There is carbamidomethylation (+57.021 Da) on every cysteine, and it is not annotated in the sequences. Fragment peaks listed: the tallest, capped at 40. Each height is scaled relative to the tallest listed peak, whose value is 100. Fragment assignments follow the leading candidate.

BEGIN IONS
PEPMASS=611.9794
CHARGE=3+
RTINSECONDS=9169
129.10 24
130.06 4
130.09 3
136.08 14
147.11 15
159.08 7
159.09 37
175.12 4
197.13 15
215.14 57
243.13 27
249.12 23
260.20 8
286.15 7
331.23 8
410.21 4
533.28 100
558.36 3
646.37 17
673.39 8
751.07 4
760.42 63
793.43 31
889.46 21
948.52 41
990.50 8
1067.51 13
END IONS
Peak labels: 147.11 is y1 +K, 260.20 is y2 +L, 331.23 is y3 +A, 558.36 is y5 +NL, 673.39 is y6 +D, 760.42 is y7 +S, 889.46 is y8 +E, 990.50 is y9 +T, 243.13 is b2 +EI, 129.10 is y1-H2O, 130.09 is y1-NH3, 215.14 is a2, 286.15 is internal VW, 159.09 is imm. W
Top hit: EIVWTSGATESDNLALK
Probability: 0.50
Other contenders: EIVWTSGATESDNLAIK (prob. 0.50)
Mass alone cannot separate the I and L versions.

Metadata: Taxonomy: Pseudomonas putida KT2440. Peptides were generated by digestion with trypsin. Note that the instrument was LTQ Orbitrap XL.